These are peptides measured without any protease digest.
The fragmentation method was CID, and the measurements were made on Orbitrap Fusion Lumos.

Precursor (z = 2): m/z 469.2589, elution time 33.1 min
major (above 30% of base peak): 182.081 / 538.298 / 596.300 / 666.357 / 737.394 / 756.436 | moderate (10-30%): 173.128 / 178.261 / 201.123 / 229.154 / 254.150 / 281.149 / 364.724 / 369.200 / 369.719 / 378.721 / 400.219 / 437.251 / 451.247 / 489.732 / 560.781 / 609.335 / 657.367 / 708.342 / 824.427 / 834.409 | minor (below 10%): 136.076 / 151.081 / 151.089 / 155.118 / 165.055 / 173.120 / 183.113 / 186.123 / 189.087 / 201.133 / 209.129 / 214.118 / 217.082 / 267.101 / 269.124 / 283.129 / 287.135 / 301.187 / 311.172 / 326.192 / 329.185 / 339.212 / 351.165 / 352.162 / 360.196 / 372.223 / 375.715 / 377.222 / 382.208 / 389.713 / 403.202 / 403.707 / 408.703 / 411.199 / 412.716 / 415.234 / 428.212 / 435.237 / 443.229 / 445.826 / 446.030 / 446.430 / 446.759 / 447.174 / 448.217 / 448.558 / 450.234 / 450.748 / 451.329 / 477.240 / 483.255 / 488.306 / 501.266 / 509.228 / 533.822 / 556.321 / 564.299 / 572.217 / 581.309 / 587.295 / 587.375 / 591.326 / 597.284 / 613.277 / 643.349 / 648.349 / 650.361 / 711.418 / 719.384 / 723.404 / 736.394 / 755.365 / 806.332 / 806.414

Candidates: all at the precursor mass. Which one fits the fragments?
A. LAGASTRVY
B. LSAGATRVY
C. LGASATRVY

B

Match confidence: 99%
Interpreted peaks: 136.076 Imm-Y, 173.128 a2, 182.081 y1, 183.113 b2-H2O, 201.123 b2, 254.150 b3-H2O, 281.149 y2, 287.135 int. SAGA, 301.187 a4, 311.172 b4-H2O, 329.185 b4, 360.196 y7-H2O^2, 369.200 y7^2, 369.719 b8-H2O^2, 372.223 a5, 378.721 b8^2, 382.208 b5-H2O, 400.219 b5, 403.707 y8-H2O^2, 412.716 y8^2, 437.251 y3, 483.255 b6-H2O, 501.266 b6, 538.298 y4, 591.326 y5-H2O, 609.335 y5, 648.349 y6-H2O, 657.367 b7, 666.357 y6, 719.384 y7-H2O, 737.394 y7, 756.436 b8, 806.414 y8-H2O, 824.427 y8